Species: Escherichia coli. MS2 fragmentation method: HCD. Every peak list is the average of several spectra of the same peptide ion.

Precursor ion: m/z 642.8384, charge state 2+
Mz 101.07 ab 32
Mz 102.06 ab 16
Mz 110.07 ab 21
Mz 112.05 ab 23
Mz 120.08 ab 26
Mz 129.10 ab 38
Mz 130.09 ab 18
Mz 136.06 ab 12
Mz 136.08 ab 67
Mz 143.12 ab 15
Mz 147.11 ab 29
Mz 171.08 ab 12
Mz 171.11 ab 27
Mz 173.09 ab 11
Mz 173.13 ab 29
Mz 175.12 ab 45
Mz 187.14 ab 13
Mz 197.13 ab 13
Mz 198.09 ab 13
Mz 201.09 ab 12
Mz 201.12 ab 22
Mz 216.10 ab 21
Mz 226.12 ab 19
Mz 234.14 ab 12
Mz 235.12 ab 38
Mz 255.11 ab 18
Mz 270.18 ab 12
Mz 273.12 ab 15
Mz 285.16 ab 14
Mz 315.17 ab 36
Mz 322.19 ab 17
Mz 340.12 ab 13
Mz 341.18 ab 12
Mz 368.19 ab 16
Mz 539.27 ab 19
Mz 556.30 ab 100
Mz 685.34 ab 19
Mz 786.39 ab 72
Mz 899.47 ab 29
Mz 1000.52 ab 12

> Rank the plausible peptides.
LGNTLTEPHFR
Chance of being right: 0.99
Next best: n/a

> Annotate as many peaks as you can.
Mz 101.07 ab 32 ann unassigned
Mz 102.06 ab 16 ann imm(E)
Mz 110.07 ab 21 ann imm(H)
Mz 112.05 ab 23 ann unassigned
Mz 120.08 ab 26 ann imm(F)
Mz 129.10 ab 38 ann unassigned
Mz 130.09 ab 18 ann unassigned
Mz 136.06 ab 12 ann unassigned
Mz 136.08 ab 67 ann unassigned
Mz 143.12 ab 15 ann a2
Mz 147.11 ab 29 ann unassigned
Mz 171.08 ab 12 ann unassigned
Mz 171.11 ab 27 ann b2
Mz 173.09 ab 11 ann unassigned
Mz 173.13 ab 29 ann unassigned
Mz 175.12 ab 45 ann y1
Mz 187.14 ab 13 ann unassigned
Mz 197.13 ab 13 ann unassigned
Mz 198.09 ab 13 ann NT-H2O internal
Mz 201.09 ab 12 ann unassigned
Mz 201.12 ab 22 ann unassigned
Mz 216.10 ab 21 ann NT internal
Mz 226.12 ab 19 ann unassigned
Mz 234.14 ab 12 ann unassigned
Mz 235.12 ab 38 ann PH internal
Mz 255.11 ab 18 ann GNT-H2O internal
Mz 270.18 ab 12 ann unassigned
Mz 273.12 ab 15 ann GNT internal
Mz 285.16 ab 14 ann b3
Mz 315.17 ab 36 ann unassigned
Mz 322.19 ab 17 ann y2
Mz 340.12 ab 13 ann unassigned
Mz 341.18 ab 12 ann unassigned
Mz 368.19 ab 16 ann b4-H2O
Mz 539.27 ab 19 ann y4-NH3
Mz 556.30 ab 100 ann y4
Mz 685.34 ab 19 ann y5
Mz 786.39 ab 72 ann y6
Mz 899.47 ab 29 ann y7
Mz 1000.52 ab 12 ann y8

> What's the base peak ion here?
Peak m/z 556.30 -> y4: the last 4 residues (PHFR), charge 1+.

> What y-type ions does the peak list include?
y1, y2, y4, y5, y6, y7 and y8.

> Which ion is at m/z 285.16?
m/z 285.16 is labelled b3, which refers to the first 3 residues (LGN), charge 1+.